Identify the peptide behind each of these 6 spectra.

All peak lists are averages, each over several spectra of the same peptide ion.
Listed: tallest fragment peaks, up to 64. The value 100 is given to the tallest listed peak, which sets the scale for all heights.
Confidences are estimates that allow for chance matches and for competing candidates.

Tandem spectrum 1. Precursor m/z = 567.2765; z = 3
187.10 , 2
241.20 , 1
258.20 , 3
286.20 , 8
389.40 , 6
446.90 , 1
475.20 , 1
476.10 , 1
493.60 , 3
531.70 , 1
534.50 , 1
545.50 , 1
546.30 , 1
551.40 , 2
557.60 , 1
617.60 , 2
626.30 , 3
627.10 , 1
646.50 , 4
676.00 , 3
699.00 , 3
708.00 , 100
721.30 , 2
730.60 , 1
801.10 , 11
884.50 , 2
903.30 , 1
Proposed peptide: VWYETHYGILM[Oxidation]GSK
ID confidence: strong, 90%
Runners-up: none
Labelled peaks:
187.10 , 2 "unknown"
241.20 , 1 "unknown"
258.20 , 3 "a(2)"
286.20 , 8 "b(2)"
389.40 , 6 "unknown"
446.90 , 1 "unknown"
475.20 , 1 "unknown"
476.10 , 1 "unknown"
493.60 , 3 "unknown"
531.70 , 1 "unknown"
534.50 , 1 "unknown"
545.50 , 1 "unknown"
546.30 , 1 "unknown"
551.40 , 2 "unknown"
557.60 , 1 "unknown"
617.60 , 2 "unknown"
626.30 , 3 "y(11)(2+)"
627.10 , 1 "unknown"
646.50 , 4 "y(6)-H2O"
676.00 , 3 "unknown"
699.00 , 3 "y(12)-H2O(2+)"
708.00 , 100 "y(12)(2+)"
721.30 , 2 "unknown"
730.60 , 1 "unknown"
801.10 , 11 "y(13)(2+)"
884.50 , 2 "y(8)"
903.30 , 1 "unknown"

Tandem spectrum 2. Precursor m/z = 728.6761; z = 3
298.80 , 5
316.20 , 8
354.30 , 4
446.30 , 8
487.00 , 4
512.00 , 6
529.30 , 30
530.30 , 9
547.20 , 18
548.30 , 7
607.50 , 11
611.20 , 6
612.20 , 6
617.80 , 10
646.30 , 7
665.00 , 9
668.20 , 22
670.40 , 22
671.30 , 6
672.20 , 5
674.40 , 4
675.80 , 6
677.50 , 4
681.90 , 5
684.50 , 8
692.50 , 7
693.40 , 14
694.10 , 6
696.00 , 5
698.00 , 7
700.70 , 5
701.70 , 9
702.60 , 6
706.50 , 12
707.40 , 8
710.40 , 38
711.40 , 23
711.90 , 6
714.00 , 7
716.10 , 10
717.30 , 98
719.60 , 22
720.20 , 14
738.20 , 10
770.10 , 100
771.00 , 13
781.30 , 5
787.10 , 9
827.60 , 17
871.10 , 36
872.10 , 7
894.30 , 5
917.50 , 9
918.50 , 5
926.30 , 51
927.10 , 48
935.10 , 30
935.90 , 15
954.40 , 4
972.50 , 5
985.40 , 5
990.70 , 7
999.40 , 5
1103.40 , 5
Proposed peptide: WEQSDPLDLQHGTM[Oxidation]LQNR
ID confidence: very strong, 99%
Runners-up: none
Labelled peaks:
298.80 , 5 "unknown"
316.20 , 8 "b(2)"
354.30 , 4 "unknown"
446.30 , 8 "unknown"
487.00 , 4 "unknown"
512.00 , 6 "unknown"
529.30 , 30 "unknown"
530.30 , 9 "unknown"
547.20 , 18 "unknown"
548.30 , 7 "unknown"
607.50 , 11 "y(10)(2+)"
611.20 , 6 "unknown"
612.20 , 6 "unknown"
617.80 , 10 "unknown"
646.30 , 7 "b(5)"
665.00 , 9 "y(11)(2+)"
668.20 , 22 "unknown"
670.40 , 22 "unknown"
671.30 , 6 "unknown"
672.20 , 5 "unknown"
674.40 , 4 "unknown"
675.80 , 6 "unknown"
677.50 , 4 "y(5)"
681.90 , 5 "unknown"
684.50 , 8 "unknown"
692.50 , 7 "unknown"
693.40 , 14 "unknown"
694.10 , 6 "unknown"
696.00 , 5 "unknown"
698.00 , 7 "unknown"
700.70 , 5 "unknown"
701.70 , 9 "unknown"
702.60 , 6 "unknown"
706.50 , 12 "unknown"
707.40 , 8 "unknown"
710.40 , 38 "unknown"
711.40 , 23 "unknown"
711.90 , 6 "unknown"
714.00 , 7 "unknown"
716.10 , 10 "unknown"
717.30 , 98 "unknown"
719.60 , 22 "unknown"
720.20 , 14 "unknown"
738.20 , 10 "unknown"
770.10 , 100 "y(13)(2+)"
771.00 , 13 "unknown"
781.30 , 5 "unknown"
787.10 , 9 "unknown"
827.60 , 17 "y(14)(2+)"
871.10 , 36 "y(15)(2+)"
872.10 , 7 "unknown"
894.30 , 5 "unknown"
917.50 , 9 "unknown"
918.50 , 5 "unknown"
926.30 , 51 "unknown"
927.10 , 48 "unknown"
935.10 , 30 "y(16)(2+)"
935.90 , 15 "unknown"
954.40 , 4 "unknown"
972.50 , 5 "y(8)"
985.40 , 5 "unknown"
990.70 , 7 "unknown"
999.40 , 5 "y(17)(2+)"
1103.40 , 5 "unknown"

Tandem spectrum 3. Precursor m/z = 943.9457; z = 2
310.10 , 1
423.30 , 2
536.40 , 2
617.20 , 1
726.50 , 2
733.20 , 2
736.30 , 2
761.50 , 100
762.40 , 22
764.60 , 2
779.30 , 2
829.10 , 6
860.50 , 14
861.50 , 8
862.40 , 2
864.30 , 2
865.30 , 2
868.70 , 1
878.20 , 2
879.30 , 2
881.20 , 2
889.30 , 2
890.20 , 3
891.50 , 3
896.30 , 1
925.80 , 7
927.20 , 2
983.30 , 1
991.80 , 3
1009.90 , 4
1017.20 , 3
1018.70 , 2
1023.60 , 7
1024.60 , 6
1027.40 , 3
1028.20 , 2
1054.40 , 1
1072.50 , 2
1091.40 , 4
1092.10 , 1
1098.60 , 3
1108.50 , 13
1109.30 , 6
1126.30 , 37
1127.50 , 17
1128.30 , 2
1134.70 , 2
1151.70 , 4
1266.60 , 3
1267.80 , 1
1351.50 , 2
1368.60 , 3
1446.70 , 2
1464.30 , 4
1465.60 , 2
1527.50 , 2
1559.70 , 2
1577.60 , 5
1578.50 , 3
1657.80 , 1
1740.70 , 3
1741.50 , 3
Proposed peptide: TEEC[Carbamidomethyl]TDQYVPQLLYK
ID confidence: very strong, 99%
Runners-up: none
Labelled peaks:
310.10 , 1 "y(2)"
423.30 , 2 "y(3)"
536.40 , 2 "y(4)"
617.20 , 1 "unknown"
726.50 , 2 "unknown"
733.20 , 2 "unknown"
736.30 , 2 "b(6)"
761.50 , 100 "y(6)"
762.40 , 22 "y(6) isotope"
764.60 , 2 "unknown"
779.30 , 2 "unknown"
829.10 , 6 "y(13)(2+)"
860.50 , 14 "y(7)"
861.50 , 8 "y(7) isotope"
862.40 , 2 "unknown"
864.30 , 2 "b(7)"
865.30 , 2 "unknown"
868.70 , 1 "unknown"
878.20 , 2 "unknown"
879.30 , 2 "unknown"
881.20 , 2 "unknown"
889.30 , 2 "unknown"
890.20 , 3 "unknown"
891.50 , 3 "unknown"
896.30 , 1 "unknown"
925.80 , 7 "unknown"
927.20 , 2 "unknown"
983.30 , 1 "unknown"
991.80 , 3 "unknown"
1009.90 , 4 "unknown"
1017.20 , 3 "unknown"
1018.70 , 2 "unknown"
1023.60 , 7 "y(8)"
1024.60 , 6 "y(8) isotope"
1027.40 , 3 "b(8)"
1028.20 , 2 "unknown"
1054.40 , 1 "unknown"
1072.50 , 2 "unknown"
1091.40 , 4 "unknown"
1092.10 , 1 "unknown"
1098.60 , 3 "unknown"
1108.50 , 13 "b(9)-H2O"
1109.30 , 6 "unknown"
1126.30 , 37 "b(9)"
1127.50 , 17 "b(9) isotope"
1128.30 , 2 "unknown"
1134.70 , 2 "unknown"
1151.70 , 4 "y(9)"
1266.60 , 3 "y(10)"
1267.80 , 1 "unknown"
1351.50 , 2 "b(11)"
1368.60 , 3 "unknown"
1446.70 , 2 "unknown"
1464.30 , 4 "unknown"
1465.60 , 2 "unknown"
1527.50 , 2 "unknown"
1559.70 , 2 "b(13)-H2O"
1577.60 , 5 "b(13)"
1578.50 , 3 "b(13) isotope"
1657.80 , 1 "unknown"
1740.70 , 3 "b(14)"
1741.50 , 3 "b(14) isotope"

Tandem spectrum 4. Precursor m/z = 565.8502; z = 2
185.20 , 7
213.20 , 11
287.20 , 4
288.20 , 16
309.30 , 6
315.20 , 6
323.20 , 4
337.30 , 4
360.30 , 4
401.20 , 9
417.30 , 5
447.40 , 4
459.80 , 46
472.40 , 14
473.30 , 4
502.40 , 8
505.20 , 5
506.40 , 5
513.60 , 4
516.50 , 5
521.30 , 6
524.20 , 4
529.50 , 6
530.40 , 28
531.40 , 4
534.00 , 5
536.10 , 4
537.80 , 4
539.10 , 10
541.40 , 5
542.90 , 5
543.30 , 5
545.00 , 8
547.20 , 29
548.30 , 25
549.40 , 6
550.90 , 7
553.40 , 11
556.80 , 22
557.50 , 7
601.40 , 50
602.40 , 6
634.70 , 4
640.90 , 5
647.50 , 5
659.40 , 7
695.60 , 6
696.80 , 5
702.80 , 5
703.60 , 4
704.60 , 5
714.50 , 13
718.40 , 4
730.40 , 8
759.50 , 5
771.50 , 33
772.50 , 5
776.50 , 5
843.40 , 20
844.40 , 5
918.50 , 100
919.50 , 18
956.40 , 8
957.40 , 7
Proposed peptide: VLFGIEALLR
ID confidence: very strong, 99%
Runners-up: none
Labelled peaks:
185.20 , 7 "a(2)"
213.20 , 11 "b(2)"
287.20 , 4 "unknown"
288.20 , 16 "y(2)"
309.30 , 6 "unknown"
315.20 , 6 "unknown"
323.20 , 4 "unknown"
337.30 , 4 "unknown"
360.30 , 4 "b(3)"
401.20 , 9 "y(3)"
417.30 , 5 "b(4)"
447.40 , 4 "unknown"
459.80 , 46 "y(8)(2+)"
472.40 , 14 "y(4)"
473.30 , 4 "y(4) isotope"
502.40 , 8 "a(5)"
505.20 , 5 "unknown"
506.40 , 5 "unknown"
513.60 , 4 "unknown"
516.50 , 5 "unknown"
521.30 , 6 "unknown"
524.20 , 4 "unknown"
529.50 , 6 "unknown"
530.40 , 28 "b(5)"
531.40 , 4 "b(5) isotope"
534.00 , 5 "unknown"
536.10 , 4 "unknown"
537.80 , 4 "unknown"
539.10 , 10 "unknown"
541.40 , 5 "unknown"
542.90 , 5 "unknown"
543.30 , 5 "unknown"
545.00 , 8 "unknown"
547.20 , 29 "unknown"
548.30 , 25 "unknown"
549.40 , 6 "unknown"
550.90 , 7 "unknown"
553.40 , 11 "unknown"
556.80 , 22 "precursor-H2O(2+)"
557.50 , 7 "unknown"
601.40 , 50 "y(5)"
602.40 , 6 "y(5) isotope"
634.70 , 4 "unknown"
640.90 , 5 "unknown"
647.50 , 5 "unknown"
659.40 , 7 "b(6)"
695.60 , 6 "unknown"
696.80 , 5 "unknown"
702.80 , 5 "unknown"
703.60 , 4 "unknown"
704.60 , 5 "unknown"
714.50 , 13 "y(6)"
718.40 , 4 "unknown"
730.40 , 8 "b(7)"
759.50 , 5 "unknown"
771.50 , 33 "y(7)"
772.50 , 5 "y(7) isotope"
776.50 , 5 "unknown"
843.40 , 20 "b(8)"
844.40 , 5 "b(8) isotope"
918.50 , 100 "y(8)"
919.50 , 18 "y(8) isotope"
956.40 , 8 "unknown"
957.40 , 7 "unknown"

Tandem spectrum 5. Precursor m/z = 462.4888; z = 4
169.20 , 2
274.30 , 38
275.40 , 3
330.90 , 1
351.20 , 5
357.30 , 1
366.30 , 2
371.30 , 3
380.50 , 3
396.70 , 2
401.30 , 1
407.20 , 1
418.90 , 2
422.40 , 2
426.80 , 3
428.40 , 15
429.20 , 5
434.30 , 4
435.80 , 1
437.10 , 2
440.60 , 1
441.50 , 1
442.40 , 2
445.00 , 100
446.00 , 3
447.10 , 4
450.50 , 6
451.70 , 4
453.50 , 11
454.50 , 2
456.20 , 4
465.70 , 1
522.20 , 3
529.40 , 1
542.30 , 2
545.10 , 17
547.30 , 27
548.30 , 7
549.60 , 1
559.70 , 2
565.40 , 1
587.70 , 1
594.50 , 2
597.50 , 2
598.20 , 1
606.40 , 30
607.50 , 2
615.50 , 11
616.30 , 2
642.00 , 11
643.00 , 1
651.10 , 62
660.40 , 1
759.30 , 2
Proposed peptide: YHEETVGKPTSAPVFGK
ID confidence: very strong, 99%
Runners-up: none
Labelled peaks:
169.20 , 2 "unknown"
274.30 , 38 "y(5)(2+)"
275.40 , 3 "unknown"
330.90 , 1 "unknown"
351.20 , 5 "y(3)"
357.30 , 1 "unknown"
366.30 , 2 "unknown"
371.30 , 3 "unknown"
380.50 , 3 "unknown"
396.70 , 2 "unknown"
401.30 , 1 "unknown"
407.20 , 1 "unknown"
418.90 , 2 "unknown"
422.40 , 2 "unknown"
426.80 , 3 "unknown"
428.40 , 15 "b(12)-H2O(3+)"
429.20 , 5 "unknown"
434.30 , 4 "unknown"
435.80 , 1 "unknown"
437.10 , 2 "unknown"
440.60 , 1 "unknown"
441.50 , 1 "unknown"
442.40 , 2 "unknown"
445.00 , 100 "unknown"
446.00 , 3 "unknown"
447.10 , 4 "unknown"
450.50 , 6 "unknown"
451.70 , 4 "unknown"
453.50 , 11 "unknown"
454.50 , 2 "unknown"
456.20 , 4 "unknown"
465.70 , 1 "unknown"
522.20 , 3 "unknown"
529.40 , 1 "unknown"
542.30 , 2 "unknown"
545.10 , 17 "y(11)(2+)"
547.30 , 27 "y(5)"
548.30 , 7 "y(5) isotope"
549.60 , 1 "unknown"
559.70 , 2 "unknown"
565.40 , 1 "unknown"
587.70 , 1 "unknown"
594.50 , 2 "unknown"
597.50 , 2 "unknown"
598.20 , 1 "unknown"
606.40 , 30 "b(11)-H2O(2+)"
607.50 , 2 "unknown"
615.50 , 11 "b(11)(2+)"
616.30 , 2 "unknown"
642.00 , 11 "b(12)-H2O(2+)"
643.00 , 1 "unknown"
651.10 , 62 "b(12)(2+)"
660.40 , 1 "unknown"
759.30 , 2 "unknown"

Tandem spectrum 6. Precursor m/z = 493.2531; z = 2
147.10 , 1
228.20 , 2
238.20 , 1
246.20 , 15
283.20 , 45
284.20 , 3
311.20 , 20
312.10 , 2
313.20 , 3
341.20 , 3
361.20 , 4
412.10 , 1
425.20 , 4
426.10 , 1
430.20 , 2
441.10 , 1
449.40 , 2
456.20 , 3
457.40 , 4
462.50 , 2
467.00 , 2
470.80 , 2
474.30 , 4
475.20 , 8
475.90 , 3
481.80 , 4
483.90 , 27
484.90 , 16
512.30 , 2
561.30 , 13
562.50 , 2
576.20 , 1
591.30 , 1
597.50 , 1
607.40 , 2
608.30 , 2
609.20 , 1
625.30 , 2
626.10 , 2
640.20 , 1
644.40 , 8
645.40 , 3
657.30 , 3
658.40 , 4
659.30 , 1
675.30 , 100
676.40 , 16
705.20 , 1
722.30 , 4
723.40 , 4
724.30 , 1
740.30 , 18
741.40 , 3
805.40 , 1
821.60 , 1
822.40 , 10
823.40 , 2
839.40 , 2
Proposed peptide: YFNSLDVK
ID confidence: very strong, 99%
Runners-up: none
Labelled peaks:
147.10 , 1 "unknown"
228.20 , 2 "y(2)-H2O"
238.20 , 1 "unknown"
246.20 , 15 "y(2)"
283.20 , 45 "a(2)"
284.20 , 3 "unknown"
311.20 , 20 "b(2)"
312.10 , 2 "unknown"
313.20 , 3 "unknown"
341.20 , 3 "unknown"
361.20 , 4 "y(3)"
412.10 , 1 "unknown"
425.20 , 4 "b(3)"
426.10 , 1 "b(3) isotope"
430.20 , 2 "unknown"
441.10 , 1 "unknown"
449.40 , 2 "unknown"
456.20 , 3 "y(4)-H2O"
457.40 , 4 "unknown"
462.50 , 2 "unknown"
467.00 , 2 "unknown"
470.80 , 2 "unknown"
474.30 , 4 "y(4)"
475.20 , 8 "unknown"
475.90 , 3 "unknown"
481.80 , 4 "unknown"
483.90 , 27 "unknown"
484.90 , 16 "unknown"
512.30 , 2 "b(4)"
561.30 , 13 "y(5)"
562.50 , 2 "unknown"
576.20 , 1 "unknown"
591.30 , 1 "unknown"
597.50 , 1 "unknown"
607.40 , 2 "unknown"
608.30 , 2 "unknown"
609.20 , 1 "unknown"
625.30 , 2 "b(5)"
626.10 , 2 "unknown"
640.20 , 1 "unknown"
644.40 , 8 "unknown"
645.40 , 3 "unknown"
657.30 , 3 "y(6)-H2O"
658.40 , 4 "y(6)-NH3"
659.30 , 1 "y(6)-NH3 isotope"
675.30 , 100 "y(6)"
676.40 , 16 "y(6) isotope"
705.20 , 1 "unknown"
722.30 , 4 "b(6)-H2O"
723.40 , 4 "b(6)-NH3"
724.30 , 1 "b(6)-NH3 isotope"
740.30 , 18 "b(6)"
741.40 , 3 "b(6) isotope"
805.40 , 1 "unknown"
821.60 , 1 "unknown"
822.40 , 10 "y(7)"
823.40 , 2 "y(7) isotope"
839.40 , 2 "b(7)"

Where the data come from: Sample species: Schizosaccharomyces pombe. The spectra were recorded with CID fragmentation. Expect fragment mass errors of up to 0.5 m/z.